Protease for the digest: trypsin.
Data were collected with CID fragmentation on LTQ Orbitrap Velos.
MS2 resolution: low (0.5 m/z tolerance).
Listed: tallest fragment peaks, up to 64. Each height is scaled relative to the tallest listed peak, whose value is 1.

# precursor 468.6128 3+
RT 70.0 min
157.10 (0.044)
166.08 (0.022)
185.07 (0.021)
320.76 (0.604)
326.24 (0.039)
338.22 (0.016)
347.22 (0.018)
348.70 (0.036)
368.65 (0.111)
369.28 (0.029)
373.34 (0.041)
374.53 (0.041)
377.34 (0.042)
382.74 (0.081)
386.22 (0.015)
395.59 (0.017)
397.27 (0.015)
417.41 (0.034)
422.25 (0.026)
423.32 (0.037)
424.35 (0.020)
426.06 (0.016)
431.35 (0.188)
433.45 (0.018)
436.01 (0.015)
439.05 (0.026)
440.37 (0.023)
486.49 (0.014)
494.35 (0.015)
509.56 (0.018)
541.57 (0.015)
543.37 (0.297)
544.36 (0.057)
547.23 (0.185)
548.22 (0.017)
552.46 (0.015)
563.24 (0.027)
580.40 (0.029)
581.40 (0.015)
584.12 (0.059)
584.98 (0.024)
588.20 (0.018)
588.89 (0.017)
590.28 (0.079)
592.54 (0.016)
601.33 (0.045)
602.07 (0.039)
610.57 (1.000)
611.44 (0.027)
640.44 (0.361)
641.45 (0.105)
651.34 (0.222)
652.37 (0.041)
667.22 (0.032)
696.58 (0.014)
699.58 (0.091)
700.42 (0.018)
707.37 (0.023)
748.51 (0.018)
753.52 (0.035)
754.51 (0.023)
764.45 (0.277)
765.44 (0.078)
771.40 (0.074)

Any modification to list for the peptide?
Negative.

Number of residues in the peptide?
13 residues in total.

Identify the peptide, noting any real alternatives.
AISHLELPPVSIK (near certain, 99%)

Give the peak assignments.
a2 157.10
b2 185.07
y6 2+ 320.76
b6 2+ 326.24
y7-H2O 2+ or y7-NH3 2+ 368.65
y7 2+ 377.34
b7 2+ 382.74
b8 2+ 431.35
y5 543.37
y5 13C 544.36
y11 2+ 610.57
y6 640.44
y6 13C 641.45
b6 651.34
b6 13C 652.37
y7 753.52
b7 764.45
b7 13C 765.44

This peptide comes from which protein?
DUF1410 domain-containing protein (mhp446, Q600K9, Mesomycoplasma hyopneumoniae), residues 2185 to 2197.

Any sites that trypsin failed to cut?
No, none.

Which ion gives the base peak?
At m/z 610.57 the ion is y11 2+, which denotes the last 11 residues (SHLELPPVSIK), charge 2+.